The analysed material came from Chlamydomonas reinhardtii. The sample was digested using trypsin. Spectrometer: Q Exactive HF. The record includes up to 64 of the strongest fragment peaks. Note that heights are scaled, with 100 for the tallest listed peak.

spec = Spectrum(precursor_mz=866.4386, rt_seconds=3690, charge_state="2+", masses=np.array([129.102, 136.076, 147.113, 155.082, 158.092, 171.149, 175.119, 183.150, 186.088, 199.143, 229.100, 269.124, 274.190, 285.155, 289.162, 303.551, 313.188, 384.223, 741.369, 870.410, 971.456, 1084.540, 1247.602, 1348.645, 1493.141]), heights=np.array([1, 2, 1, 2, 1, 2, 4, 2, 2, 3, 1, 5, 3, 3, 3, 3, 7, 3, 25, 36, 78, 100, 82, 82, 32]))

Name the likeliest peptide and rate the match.
VVNATYLTEAAYFGGR - 0.99

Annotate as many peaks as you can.
y1 = 175.119, y3 = 289.162, y7 = 741.369, y8 = 870.410, y9 = 971.456, y10 = 1084.540, y11 = 1247.602, y12 = 1348.645, b2 = 199.143, b3 = 313.188, b4 = 384.223, y1-NH3 = 158.092, a2 = 171.149, internal NA = 186.088, internal VNA = 285.155, immonium Y = 136.076